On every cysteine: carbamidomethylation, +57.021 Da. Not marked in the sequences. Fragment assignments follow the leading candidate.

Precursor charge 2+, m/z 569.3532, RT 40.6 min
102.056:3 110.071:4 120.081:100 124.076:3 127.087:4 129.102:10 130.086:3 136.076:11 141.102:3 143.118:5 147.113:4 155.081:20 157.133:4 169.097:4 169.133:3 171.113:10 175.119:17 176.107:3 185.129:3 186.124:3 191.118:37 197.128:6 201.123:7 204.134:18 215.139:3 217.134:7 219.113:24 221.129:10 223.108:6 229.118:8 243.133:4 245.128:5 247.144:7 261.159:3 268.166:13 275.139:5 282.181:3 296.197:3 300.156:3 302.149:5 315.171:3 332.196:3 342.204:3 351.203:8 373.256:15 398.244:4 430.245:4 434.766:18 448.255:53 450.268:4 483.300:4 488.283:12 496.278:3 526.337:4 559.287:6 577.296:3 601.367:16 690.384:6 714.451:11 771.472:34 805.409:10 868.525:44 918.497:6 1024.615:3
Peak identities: 175.119 = y1+ +R, 373.256 = y3+ +VV, 488.283 = y4+ +D, 601.367 = y5+ +L, 714.451 = y6+ +L, 771.472 = y7+ +G, 868.525 = y8+ +P, 434.766 = y8++, 1024.615 = y10+ +GV, 171.113 = b2+ +LG, 143.118 = a2+, 268.166 = int(PGL), 342.204 = int(LLD), 496.278 = int(PGLLD)
Suggested sequence: LGVPGLLDVVR
Assignment confidence: very strong, 99%
Modified residues: none | Share of listed intensity explained: 31% | Bonds covered: 9 of 10 | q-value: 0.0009 | Observed mass: 1136.692 Da | Order not fixed by the main ion series: none
Another precursor seems to contribute: FALDLEPFGK [z=2] - 147.113 = y1+, 204.134 = y2+, 219.113 = b2+, 332.196 = b3+, 351.203 = y3+, 448.255 = y4+, 577.296 = y5+, 690.384 = y6+, 805.409 = y7+, 918.497 = y8+

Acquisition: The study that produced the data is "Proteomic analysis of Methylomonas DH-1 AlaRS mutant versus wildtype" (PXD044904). Biological source: Methylomonas sp. Sample details: strain: DH-1; material: cells; medium: nitrate mineral salts medium with 20% methane. Cleaved with trypsin. Precursors were fragmented using HCD; instrument: Q Exactive Plus.